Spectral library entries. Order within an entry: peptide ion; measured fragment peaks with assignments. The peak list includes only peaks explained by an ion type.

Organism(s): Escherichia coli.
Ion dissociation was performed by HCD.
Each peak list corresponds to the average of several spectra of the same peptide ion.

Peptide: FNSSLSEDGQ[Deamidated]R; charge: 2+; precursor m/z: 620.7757
86.097	47	L/I immonium
120.081	100	F immonium
175.119	14	y1
202.082	6	int NS
234.123	6	a2
245.092	24	b2-NH3
262.118	38	b2
331.140	7	b3-H2O
349.152	5	b3
361.183	26	y3
476.210	9	y4
605.250	10	y5
692.284	40	y6
805.362	16	y7
892.395	12	y8
979.424	19	y9
Estimated confidence: firm